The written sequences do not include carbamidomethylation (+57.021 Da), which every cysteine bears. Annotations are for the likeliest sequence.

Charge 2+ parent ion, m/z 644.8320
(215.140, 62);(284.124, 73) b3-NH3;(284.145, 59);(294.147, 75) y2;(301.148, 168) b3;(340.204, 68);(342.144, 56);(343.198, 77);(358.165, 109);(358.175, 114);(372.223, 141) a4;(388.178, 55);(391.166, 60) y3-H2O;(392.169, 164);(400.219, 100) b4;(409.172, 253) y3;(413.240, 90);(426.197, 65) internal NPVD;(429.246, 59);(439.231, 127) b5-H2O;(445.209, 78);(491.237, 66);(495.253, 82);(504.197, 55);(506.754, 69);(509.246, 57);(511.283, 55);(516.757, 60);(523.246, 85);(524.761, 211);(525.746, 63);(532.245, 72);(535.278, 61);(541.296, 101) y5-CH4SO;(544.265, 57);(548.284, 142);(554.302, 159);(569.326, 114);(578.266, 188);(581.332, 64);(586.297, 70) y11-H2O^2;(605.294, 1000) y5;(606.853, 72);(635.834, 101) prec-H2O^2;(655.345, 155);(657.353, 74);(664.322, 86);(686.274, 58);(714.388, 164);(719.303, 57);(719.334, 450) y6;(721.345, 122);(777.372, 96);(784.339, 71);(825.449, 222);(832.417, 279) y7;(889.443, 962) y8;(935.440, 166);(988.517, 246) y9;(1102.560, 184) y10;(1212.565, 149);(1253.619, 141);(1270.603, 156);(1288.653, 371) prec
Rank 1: VSNVGLNPVDM[+15.9949]K, 99%
Mods: oxidation on M11
Calculated monoisotopic mass: 1287.6493 Da
Explained intensity: 52%
Bond coverage: 8 of 11
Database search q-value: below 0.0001
Order taken from the database: V1-S2, P8-V9, M11-K12

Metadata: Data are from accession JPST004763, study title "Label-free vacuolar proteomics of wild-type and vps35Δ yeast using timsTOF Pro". Species sampled: Saccharomyces cerevisiae. Vacuoles were isolated from wild-type and vps35 deletion Saccharomyces cerevisiae grown to stationary phase and analysed by label-free proteomics. The aim was to identify retromer cargoes that accumulate in vacuoles when the retromer subunit Vps35 is missing. Conditions of this sample: strain: BY4741; material: isolated vacuoles; genotype: wild type; time: stationary phase. The sample was digested using trypsin. Mass spectrometer: timsTOF Pro.